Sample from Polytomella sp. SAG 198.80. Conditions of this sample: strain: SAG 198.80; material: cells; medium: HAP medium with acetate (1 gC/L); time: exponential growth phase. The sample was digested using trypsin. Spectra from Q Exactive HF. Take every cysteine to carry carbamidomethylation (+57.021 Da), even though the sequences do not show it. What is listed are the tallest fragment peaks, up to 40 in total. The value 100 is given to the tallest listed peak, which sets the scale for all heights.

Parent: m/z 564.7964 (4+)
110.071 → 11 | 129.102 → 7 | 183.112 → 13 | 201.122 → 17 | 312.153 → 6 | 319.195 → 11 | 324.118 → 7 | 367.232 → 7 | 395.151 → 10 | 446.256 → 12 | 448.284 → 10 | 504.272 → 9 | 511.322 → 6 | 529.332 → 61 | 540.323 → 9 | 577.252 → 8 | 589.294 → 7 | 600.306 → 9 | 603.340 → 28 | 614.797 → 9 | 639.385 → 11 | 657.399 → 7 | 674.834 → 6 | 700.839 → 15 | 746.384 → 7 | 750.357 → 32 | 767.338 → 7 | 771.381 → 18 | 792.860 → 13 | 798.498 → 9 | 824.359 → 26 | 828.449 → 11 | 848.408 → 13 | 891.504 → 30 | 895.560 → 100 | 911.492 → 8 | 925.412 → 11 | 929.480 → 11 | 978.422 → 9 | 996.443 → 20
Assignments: 319.20 is y(3) +ATK, 529.33 is y(5) +PI, 798.50 is y(8) +GLV, 895.56 is y(9) +P, 448.28 is y(9)++, 767.34 is b(8), 129.10 is y(1)-H2O, 511.32 is y(5)-H2O, 312.15 is b(3)-H2O, 201.12 is a(2), 367.23 is int. PGLV, 110.07 is immonium H
Rank 1: EVTAGHDGTWVAHPGLVPIATK
Estimated confidence: uncertain, 60%
Measured neutral mass: 2255.156 Da